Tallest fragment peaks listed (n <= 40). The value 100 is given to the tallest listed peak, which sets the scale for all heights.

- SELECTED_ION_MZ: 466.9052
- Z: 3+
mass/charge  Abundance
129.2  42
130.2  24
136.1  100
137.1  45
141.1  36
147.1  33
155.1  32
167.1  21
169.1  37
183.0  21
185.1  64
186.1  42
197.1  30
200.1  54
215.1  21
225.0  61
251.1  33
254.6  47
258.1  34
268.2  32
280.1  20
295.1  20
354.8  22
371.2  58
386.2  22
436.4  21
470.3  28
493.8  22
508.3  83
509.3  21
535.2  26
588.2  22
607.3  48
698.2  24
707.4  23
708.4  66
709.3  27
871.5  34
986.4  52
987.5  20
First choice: ANNIDYTVHSVR[Label:13C(6)15N(4)] (high, 99%)
Chemical formula: C53[13C]6H93N15[15N]4O20; Mass error: +0.8 ppm; Matched intensity: 51%; Precursor neutral mass: 1397.694 Da
Marked peaks: 185.1: y1, 371.2: y3, 508.3: y4, 254.6: y4²⁺, 607.3: y5, 708.4: y6, 354.8: y6²⁺, 871.5: y7, 436.4: y7²⁺, 986.4: y8, 493.8: y8²⁺, 167.1: y1-H2O, 169.1: b2-NH3, 136.1: immonium Y, 509.3: y4+i, 709.3: y6+i, 987.5: y8+i

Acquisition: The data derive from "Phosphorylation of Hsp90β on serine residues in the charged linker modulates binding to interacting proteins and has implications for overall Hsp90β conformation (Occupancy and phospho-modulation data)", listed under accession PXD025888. The analysed material came from Homo sapiens. Recorded on Orbitrap Fusion. Low-resolution MS/MS; allow 0.5 m/z on fragment masses.